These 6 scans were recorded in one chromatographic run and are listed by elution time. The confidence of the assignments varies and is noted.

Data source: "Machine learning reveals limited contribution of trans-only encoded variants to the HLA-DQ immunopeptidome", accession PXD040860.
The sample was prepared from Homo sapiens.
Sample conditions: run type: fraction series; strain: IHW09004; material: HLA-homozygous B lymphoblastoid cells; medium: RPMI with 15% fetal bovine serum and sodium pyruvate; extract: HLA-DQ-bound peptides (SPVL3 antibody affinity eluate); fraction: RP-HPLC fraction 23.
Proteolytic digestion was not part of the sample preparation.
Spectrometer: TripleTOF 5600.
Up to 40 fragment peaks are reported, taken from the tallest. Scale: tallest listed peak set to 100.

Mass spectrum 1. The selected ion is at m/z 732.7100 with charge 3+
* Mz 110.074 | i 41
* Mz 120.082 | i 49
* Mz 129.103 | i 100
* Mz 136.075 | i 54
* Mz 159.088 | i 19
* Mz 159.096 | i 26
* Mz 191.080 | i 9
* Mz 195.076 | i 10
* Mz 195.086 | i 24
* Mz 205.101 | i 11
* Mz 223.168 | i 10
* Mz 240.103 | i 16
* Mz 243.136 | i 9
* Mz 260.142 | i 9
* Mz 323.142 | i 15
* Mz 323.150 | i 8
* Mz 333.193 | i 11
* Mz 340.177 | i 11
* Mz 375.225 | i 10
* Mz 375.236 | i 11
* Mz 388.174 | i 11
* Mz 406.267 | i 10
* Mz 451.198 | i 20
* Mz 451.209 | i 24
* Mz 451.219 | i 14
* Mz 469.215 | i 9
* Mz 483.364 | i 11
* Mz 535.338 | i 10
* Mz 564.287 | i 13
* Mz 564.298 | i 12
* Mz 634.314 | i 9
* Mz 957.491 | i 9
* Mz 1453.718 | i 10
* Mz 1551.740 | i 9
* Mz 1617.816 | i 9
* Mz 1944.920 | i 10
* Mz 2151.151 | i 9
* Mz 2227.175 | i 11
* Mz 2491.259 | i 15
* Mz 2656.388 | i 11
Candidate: not identified

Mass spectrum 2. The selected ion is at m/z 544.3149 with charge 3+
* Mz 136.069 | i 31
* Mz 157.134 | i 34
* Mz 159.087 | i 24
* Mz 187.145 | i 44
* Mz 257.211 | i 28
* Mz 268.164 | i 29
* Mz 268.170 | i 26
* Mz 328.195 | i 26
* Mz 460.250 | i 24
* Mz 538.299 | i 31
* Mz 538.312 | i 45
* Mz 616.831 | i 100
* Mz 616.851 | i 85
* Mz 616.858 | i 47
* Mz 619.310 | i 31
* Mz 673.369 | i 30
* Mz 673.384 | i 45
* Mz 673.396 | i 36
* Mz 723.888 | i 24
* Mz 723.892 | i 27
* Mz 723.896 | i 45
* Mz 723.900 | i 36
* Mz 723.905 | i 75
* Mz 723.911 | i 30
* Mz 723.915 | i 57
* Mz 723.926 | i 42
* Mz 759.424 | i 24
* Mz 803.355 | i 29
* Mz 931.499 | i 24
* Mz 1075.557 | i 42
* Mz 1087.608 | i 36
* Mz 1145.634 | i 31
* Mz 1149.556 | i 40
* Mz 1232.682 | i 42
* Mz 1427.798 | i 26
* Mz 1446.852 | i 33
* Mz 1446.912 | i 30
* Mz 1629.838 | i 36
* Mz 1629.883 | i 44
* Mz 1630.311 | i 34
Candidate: unidentified

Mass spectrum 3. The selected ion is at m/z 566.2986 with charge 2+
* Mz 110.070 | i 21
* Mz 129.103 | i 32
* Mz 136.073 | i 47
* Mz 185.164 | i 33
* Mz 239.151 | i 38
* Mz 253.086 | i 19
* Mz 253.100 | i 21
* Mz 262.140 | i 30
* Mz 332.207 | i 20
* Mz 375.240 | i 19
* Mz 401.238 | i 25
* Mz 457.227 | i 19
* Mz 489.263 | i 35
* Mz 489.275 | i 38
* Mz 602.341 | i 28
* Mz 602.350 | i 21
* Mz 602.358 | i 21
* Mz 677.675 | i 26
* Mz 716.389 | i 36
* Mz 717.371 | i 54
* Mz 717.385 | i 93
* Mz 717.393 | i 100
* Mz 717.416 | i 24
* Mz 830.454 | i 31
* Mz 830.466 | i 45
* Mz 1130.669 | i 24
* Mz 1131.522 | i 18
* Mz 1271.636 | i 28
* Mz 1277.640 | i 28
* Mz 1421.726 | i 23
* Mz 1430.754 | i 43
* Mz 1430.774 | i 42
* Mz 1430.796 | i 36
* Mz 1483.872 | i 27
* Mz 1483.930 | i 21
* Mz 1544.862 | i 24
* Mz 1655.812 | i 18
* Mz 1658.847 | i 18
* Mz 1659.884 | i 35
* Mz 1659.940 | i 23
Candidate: none found

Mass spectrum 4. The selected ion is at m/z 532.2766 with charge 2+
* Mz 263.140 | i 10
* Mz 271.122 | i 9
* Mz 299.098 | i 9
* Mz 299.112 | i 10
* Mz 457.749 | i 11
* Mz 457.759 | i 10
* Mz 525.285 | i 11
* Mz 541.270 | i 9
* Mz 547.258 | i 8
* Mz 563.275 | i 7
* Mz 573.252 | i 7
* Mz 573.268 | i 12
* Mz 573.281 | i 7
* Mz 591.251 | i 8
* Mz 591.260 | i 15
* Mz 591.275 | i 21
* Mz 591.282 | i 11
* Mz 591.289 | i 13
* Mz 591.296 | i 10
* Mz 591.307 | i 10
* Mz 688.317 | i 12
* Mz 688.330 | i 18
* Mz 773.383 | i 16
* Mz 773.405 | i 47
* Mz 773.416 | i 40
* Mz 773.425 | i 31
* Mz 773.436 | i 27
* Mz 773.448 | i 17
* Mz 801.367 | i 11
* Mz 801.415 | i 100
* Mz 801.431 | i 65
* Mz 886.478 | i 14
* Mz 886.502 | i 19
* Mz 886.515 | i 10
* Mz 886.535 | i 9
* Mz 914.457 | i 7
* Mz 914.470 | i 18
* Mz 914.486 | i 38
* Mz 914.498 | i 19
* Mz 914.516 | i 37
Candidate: MRMATPLLM
Confidence in the match: 0.90
Modified residues: none; Calculated monoisotopic mass: 1062.5388 Da; Explained intensity: 35%
Interpreted peaks:
* Mz 263.140 | i 10 | annotation y2
* Mz 271.122 | i 9 | annotation b2-17
* Mz 299.098 | i 9 | annotation ?
* Mz 299.112 | i 10 | annotation ?
* Mz 457.749 | i 11 | annotation b8(2+)
* Mz 457.759 | i 10 | annotation ?
* Mz 525.285 | i 11 | annotation ?
* Mz 541.270 | i 9 | annotation ?
* Mz 547.258 | i 8 | annotation ?
* Mz 563.275 | i 7 | annotation a5
* Mz 573.252 | i 7 | annotation ?
* Mz 573.268 | i 12 | annotation b5-18
* Mz 573.281 | i 7 | annotation ?
* Mz 591.251 | i 8 | annotation ?
* Mz 591.260 | i 15 | annotation ?
* Mz 591.275 | i 21 | annotation b5
* Mz 591.282 | i 11 | annotation ?
* Mz 591.289 | i 13 | annotation ?
* Mz 591.296 | i 10 | annotation ?
* Mz 591.307 | i 10 | annotation ?
* Mz 688.317 | i 12 | annotation ?
* Mz 688.330 | i 18 | annotation b6
* Mz 773.383 | i 16 | annotation ?
* Mz 773.405 | i 47 | annotation ?
* Mz 773.416 | i 40 | annotation a7
* Mz 773.425 | i 31 | annotation ?
* Mz 773.436 | i 27 | annotation ?
* Mz 773.448 | i 17 | annotation ?
* Mz 801.367 | i 11 | annotation ?
* Mz 801.415 | i 100 | annotation b7
* Mz 801.431 | i 65 | annotation ?
* Mz 886.478 | i 14 | annotation ?
* Mz 886.502 | i 19 | annotation a8
* Mz 886.515 | i 10 | annotation ?
* Mz 886.535 | i 9 | annotation ?
* Mz 914.457 | i 7 | annotation ?
* Mz 914.470 | i 18 | annotation ?
* Mz 914.486 | i 38 | annotation ?
* Mz 914.498 | i 19 | annotation b8
* Mz 914.516 | i 37 | annotation ?

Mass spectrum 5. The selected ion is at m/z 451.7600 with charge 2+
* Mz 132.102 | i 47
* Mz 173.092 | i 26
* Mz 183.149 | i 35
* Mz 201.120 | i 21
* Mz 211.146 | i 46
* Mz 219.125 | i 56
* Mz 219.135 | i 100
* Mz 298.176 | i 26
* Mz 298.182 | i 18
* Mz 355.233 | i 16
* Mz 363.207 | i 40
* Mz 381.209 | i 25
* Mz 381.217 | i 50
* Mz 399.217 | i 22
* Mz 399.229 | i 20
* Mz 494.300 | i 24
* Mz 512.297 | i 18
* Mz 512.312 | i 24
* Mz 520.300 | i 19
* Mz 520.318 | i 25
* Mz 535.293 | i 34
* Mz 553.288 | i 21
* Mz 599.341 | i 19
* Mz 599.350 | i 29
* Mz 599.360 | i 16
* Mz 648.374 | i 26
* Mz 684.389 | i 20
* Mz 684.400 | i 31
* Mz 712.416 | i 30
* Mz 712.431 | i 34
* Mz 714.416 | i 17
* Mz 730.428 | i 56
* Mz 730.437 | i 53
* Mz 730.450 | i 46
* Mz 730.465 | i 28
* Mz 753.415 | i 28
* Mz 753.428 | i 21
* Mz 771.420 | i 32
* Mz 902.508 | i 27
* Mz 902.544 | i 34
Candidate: ATPLSTLSL
Confidence in the match: 0.80
Interpreted peaks:
* Mz 132.102 | i 47 | annotation y1
* Mz 173.092 | i 26 | annotation b2
* Mz 183.149 | i 35 | annotation ?
* Mz 201.120 | i 21 | annotation y2-18
* Mz 211.146 | i 46 | annotation ?
* Mz 219.125 | i 56 | annotation ?
* Mz 219.135 | i 100 | annotation y2
* Mz 298.176 | i 26 | annotation internal PLS
* Mz 298.182 | i 18 | annotation ?
* Mz 355.233 | i 16 | annotation ?
* Mz 363.207 | i 40 | annotation ?
* Mz 381.209 | i 25 | annotation ?
* Mz 381.217 | i 50 | annotation ?
* Mz 399.217 | i 22 | annotation ?
* Mz 399.229 | i 20 | annotation internal TPLS
* Mz 494.300 | i 24 | annotation ?
* Mz 512.297 | i 18 | annotation ?
* Mz 512.312 | i 24 | annotation internal PLSTL
* Mz 520.300 | i 19 | annotation y5
* Mz 520.318 | i 25 | annotation ?
* Mz 535.293 | i 34 | annotation ?
* Mz 553.288 | i 21 | annotation b6-18
* Mz 599.341 | i 19 | annotation internal PLSTLS
* Mz 599.350 | i 29 | annotation ?
* Mz 599.360 | i 16 | annotation ?
* Mz 648.374 | i 26 | annotation ?
* Mz 684.389 | i 20 | annotation b7
* Mz 684.400 | i 31 | annotation ?
* Mz 712.416 | i 30 | annotation ?
* Mz 712.431 | i 34 | annotation y7-18
* Mz 714.416 | i 17 | annotation ?
* Mz 730.428 | i 56 | annotation ?
* Mz 730.437 | i 53 | annotation y7
* Mz 730.450 | i 46 | annotation ?
* Mz 730.465 | i 28 | annotation ?
* Mz 753.415 | i 28 | annotation b8-18
* Mz 753.428 | i 21 | annotation ?
* Mz 771.420 | i 32 | annotation b8
* Mz 902.508 | i 27 | annotation precursor
* Mz 902.544 | i 34 | annotation ?

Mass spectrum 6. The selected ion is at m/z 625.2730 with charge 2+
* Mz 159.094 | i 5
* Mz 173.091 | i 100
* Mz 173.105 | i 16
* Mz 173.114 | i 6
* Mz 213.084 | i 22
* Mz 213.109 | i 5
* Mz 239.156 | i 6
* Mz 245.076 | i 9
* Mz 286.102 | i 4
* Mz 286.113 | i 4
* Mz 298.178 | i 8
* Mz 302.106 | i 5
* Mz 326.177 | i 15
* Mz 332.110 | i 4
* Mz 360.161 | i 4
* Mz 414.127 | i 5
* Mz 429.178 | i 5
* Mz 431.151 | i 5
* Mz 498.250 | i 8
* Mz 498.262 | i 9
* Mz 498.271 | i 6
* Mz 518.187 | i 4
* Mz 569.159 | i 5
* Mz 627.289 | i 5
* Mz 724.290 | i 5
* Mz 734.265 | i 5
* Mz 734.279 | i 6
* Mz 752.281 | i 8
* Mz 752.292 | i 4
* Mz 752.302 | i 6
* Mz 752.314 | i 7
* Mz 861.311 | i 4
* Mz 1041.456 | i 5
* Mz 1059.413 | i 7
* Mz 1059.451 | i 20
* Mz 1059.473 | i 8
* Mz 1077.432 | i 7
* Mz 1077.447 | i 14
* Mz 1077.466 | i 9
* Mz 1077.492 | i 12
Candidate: WDESSFPDIPG
Confidence in the match: 0.90
Modified residues: none; Calculated monoisotopic mass: 1248.5299 Da; Explained intensity: 55%
Interpreted peaks:
* Mz 159.094 | i 5 | annotation Imm-W
* Mz 173.091 | i 100 | annotation y2
* Mz 173.105 | i 16 | annotation ?
* Mz 173.114 | i 6 | annotation ?
* Mz 213.084 | i 22 | annotation internal PD
* Mz 213.109 | i 5 | annotation ?
* Mz 239.156 | i 6 | annotation ?
* Mz 245.076 | i 9 | annotation internal DE
* Mz 286.102 | i 4 | annotation ?
* Mz 286.113 | i 4 | annotation ?
* Mz 298.178 | i 8 | annotation ?
* Mz 302.106 | i 5 | annotation b2
* Mz 326.177 | i 15 | annotation ?
* Mz 332.110 | i 4 | annotation internal DES
* Mz 360.161 | i 4 | annotation ?
* Mz 414.127 | i 5 | annotation ?
* Mz 429.178 | i 5 | annotation ?
* Mz 431.151 | i 5 | annotation b3
* Mz 498.250 | i 8 | annotation y5
* Mz 498.262 | i 9 | annotation ?
* Mz 498.271 | i 6 | annotation ?
* Mz 518.187 | i 4 | annotation b4
* Mz 569.159 | i 5 | annotation ?
* Mz 627.289 | i 5 | annotation y6-18
* Mz 724.290 | i 5 | annotation a6
* Mz 734.265 | i 5 | annotation ?
* Mz 734.279 | i 6 | annotation b6-18
* Mz 752.281 | i 8 | annotation ?
* Mz 752.292 | i 4 | annotation b6
* Mz 752.302 | i 6 | annotation ?
* Mz 752.314 | i 7 | annotation ?
* Mz 861.311 | i 4 | annotation ?
* Mz 1041.456 | i 5 | annotation ?
* Mz 1059.413 | i 7 | annotation ?
* Mz 1059.451 | i 20 | annotation b9-18
* Mz 1059.473 | i 8 | annotation ?
* Mz 1077.432 | i 7 | annotation ?
* Mz 1077.447 | i 14 | annotation b9
* Mz 1077.466 | i 9 | annotation ?
* Mz 1077.492 | i 12 | annotation ?